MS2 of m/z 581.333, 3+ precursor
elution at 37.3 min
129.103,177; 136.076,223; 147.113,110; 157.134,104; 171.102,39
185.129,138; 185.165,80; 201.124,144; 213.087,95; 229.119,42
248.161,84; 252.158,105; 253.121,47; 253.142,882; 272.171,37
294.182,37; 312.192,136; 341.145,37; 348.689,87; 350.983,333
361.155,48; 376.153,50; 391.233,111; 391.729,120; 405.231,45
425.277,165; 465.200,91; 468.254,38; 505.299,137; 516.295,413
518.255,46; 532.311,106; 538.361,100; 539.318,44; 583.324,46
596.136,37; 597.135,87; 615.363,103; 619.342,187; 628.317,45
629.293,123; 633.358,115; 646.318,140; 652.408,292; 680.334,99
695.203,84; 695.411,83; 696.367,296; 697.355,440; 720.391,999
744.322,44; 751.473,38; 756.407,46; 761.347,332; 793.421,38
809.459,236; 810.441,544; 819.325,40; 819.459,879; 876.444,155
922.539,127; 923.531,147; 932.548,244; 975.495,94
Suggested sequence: DIKPENILVSQSGITK
Conf.: fairly confident, 90%
Mods: none
Formula: C76H132N20O26
Bond coverage: 9 of 15
Organism: Homo sapiens
Neutral mass: 1740.977 Da
Residues whose order the peaks leave open: D1-I2, K3-N6, S12-I14
Fragment assignments: y1+ +K = 147.113; y2+ +T = 248.161; y5+ +SGI = 505.299; y6+ +Q = 633.358; y7+ +S = 720.391; y8+ +V = 819.459; y9+ +L = 932.548; b2+ +DI = 229.119; b6+ = 697.355; b7+ +I = 810.441; b8+ +L = 923.531; b11++ +VSQ = 619.342; y1-H2O+ = 129.103; b6-NH3+ = 680.334; b7-NH3+ = 793.421; a2+ = 201.124; int. PEN = 341.145

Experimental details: Sample organism: Homo sapiens. The peptides come from proteins digested with trypsin. Fragmentation by HCD.